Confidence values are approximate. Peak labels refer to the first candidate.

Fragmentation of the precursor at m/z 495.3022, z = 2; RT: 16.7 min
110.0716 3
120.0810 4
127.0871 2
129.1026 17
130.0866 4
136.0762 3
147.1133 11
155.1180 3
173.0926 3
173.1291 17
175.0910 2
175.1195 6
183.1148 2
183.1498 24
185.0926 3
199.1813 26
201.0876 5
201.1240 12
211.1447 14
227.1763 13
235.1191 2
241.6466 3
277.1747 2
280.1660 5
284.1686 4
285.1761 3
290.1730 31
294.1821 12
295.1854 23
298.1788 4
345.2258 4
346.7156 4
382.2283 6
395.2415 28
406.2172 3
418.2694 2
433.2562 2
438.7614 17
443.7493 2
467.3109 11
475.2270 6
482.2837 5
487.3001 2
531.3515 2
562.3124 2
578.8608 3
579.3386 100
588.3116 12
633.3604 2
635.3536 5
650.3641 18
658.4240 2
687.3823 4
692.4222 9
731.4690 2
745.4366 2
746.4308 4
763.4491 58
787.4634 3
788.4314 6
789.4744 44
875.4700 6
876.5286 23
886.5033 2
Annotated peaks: 175.12 y1 +R | 345.23 y3 +GI | 482.28 y4 +H | 241.65 y4++ | 579.34 y5 +P | 290.17 y5++ | 692.42 y6 +L | 346.72 y6++ | 789.47 y7 +P | 395.24 y7++ | 438.76 y8++ +S | 201.12 b2 +LS | 298.18 b3 +P | 562.31 y5-NH3 | 183.11 b2-H2O | 280.17 b3-H2O | 173.13 a2 | 183.15 PL-CO internal | 185.09 SP internal | 211.14 PL internal | 235.12 PH internal | 110.07 immonium H
What it could be: {"LSPLPHGIR": "99%"}
Calculated monoisotopic mass: 988.5818 Da; Precursor mass error: +8.1 ppm; Share of listed intensity explained: 51%; From protein: Heterodisulfide reductase, C subunit (hdrC, Q729E7); Protein's organism: Nitratidesulfovibrio vulgaris; Residues whose order the peaks leave open: G7-I8

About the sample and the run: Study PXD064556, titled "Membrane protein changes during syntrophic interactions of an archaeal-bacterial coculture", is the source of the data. Species in the dataset: Nitratidesulfovibrio vulgaris str. Hildenborough and Methanococcus maripaludis S2. Experimental condition: material: whole cells; medium: CCMA medium, anaerobic, 37 °C; time: stationary phase. The enzyme used for digestion was trypsin. Instrument: Orbitrap Exploris 480, HCD.